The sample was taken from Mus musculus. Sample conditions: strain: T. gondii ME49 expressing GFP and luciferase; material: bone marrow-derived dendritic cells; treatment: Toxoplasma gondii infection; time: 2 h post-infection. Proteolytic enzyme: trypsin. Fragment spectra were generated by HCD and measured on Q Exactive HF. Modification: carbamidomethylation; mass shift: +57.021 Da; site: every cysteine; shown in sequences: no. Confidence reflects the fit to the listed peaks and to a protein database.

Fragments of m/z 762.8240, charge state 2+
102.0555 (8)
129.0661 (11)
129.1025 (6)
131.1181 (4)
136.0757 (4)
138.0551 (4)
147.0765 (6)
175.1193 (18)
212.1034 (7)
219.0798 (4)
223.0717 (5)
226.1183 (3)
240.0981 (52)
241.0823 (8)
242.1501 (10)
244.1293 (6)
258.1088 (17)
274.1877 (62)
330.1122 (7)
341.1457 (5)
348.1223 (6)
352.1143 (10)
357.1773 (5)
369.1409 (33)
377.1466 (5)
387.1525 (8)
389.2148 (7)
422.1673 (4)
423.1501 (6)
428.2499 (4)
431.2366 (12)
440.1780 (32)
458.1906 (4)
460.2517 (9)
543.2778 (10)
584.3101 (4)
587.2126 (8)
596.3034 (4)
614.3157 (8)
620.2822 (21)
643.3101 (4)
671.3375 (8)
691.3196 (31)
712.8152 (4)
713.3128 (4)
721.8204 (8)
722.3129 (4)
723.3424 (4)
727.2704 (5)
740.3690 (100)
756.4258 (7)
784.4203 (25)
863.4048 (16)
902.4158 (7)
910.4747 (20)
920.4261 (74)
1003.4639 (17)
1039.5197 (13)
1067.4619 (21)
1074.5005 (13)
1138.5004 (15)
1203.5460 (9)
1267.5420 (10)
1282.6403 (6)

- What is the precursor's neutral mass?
  1523.633 Da, calculated as (m/z − 1.00728) × 2.

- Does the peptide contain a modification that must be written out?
  Yes, this peptide carries oxidation on M5.

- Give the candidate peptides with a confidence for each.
  EQEAM(ox)GTAACADVR [99%]

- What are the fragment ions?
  [(102.0555, "a_1"), (175.1193, "y_1"), (219.0798, "int(AM(ox))"), (226.1183, "int(TAA-18)"), (240.0981, "b_2-18"), (241.0823, "b_2-17"), (244.1293, "int(TAA)"), (258.1088, "b_2"), (274.1877, "y_2"), (330.1122, "int(EAM(ox)-18)"), (348.1223, "int(EAM(ox))"), (369.1409, "b_3-18"), (377.1466, "int(AM(ox)GT)"), (387.1525, "b_3"), (389.2148, "y_3"), (440.1780, "b_4-18"), (458.1906, "b_4"), (460.2517, "y_4"), (587.2126, "b_5-18"), (620.2822, "y_5"), (691.3196, "y_6"), (863.4048, "y_8"), (902.4158, "y_9-18"), (920.4261, "y_9"), (1003.4639, "y_10-64"), (1067.4619, "y_10"), (1074.5005, "y_11-64"), (1138.5004, "y_11"), (1203.5460, "y_12-64"), (1267.5420, "y_12")]

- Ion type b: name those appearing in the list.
  b2, b3 and b4.

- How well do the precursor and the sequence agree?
  Since the calculated m/z is 762.8245, the error works out to -0.7 ppm.

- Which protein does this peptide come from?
  Vacuolar protein sorting-associated protein 52 homolog (Vps52, Q8C754), residues 211 to 224.